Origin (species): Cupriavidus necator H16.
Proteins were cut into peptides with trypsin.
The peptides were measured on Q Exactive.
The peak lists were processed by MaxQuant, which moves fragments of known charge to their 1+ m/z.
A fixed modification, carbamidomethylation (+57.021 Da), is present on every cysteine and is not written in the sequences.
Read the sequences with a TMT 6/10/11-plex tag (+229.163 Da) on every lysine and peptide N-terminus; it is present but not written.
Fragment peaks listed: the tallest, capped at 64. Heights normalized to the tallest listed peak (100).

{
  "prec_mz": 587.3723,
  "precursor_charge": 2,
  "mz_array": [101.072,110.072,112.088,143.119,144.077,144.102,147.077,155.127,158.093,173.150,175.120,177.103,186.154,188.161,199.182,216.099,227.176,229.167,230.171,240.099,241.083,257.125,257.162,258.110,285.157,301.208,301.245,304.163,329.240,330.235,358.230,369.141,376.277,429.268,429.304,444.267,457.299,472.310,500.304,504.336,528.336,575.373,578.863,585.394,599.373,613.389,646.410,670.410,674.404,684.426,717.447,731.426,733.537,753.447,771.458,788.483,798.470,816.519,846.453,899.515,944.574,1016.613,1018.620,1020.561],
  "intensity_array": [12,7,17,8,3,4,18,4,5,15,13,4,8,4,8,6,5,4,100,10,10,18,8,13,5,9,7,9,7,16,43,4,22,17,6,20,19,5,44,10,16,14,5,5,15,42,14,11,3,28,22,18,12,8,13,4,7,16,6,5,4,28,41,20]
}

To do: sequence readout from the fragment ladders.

Taking the precursor at m/z 587.3723 with its charge of 2+, we get a neutral mass of 1172.730 Da.

y series, reading in from the C-terminus, initial value water plus a proton (19.018):
y1 376.277: +357.259 = K(+229.16)
y2 504.336: +128.059 = Q
y3 575.373: +71.037 = A
y4 646.410: +71.037 = A
y5 717.447: +71.037 = A
y6 816.519: +99.072 = V
The last y ion falls 357.22 short of MH+, which corresponds to Q with the terminal +229.16

From the N-terminus, the b series, with one proton (1.007) as its origin:
b1 358.230: +357.223 = Q with the terminal +229.16
b2 457.299: +99.069 = V
b3 528.336: +71.037 = A
b4 599.373: +71.037 = A
b5 670.410: +71.037 = A
b6 798.470: +128.060 = Q
Subtracting water and the last b ion from MH+: 357.26 = K(+229.16)

Spectrum assigned to QVAAAQK (calc. 1172.728 Da).

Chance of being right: 0.99
Ions assigned:
230.171  cleaved tag
358.230  b1
376.277  y1
717.447  y5
457.299  b2
330.235  a1
528.336  b3
816.519  y6
599.373  b4
575.373  y3
646.410  y4
101.072  imm Q
670.410  b5
504.336  y2
798.470  b6
429.304  a2
578.863  p-NH3++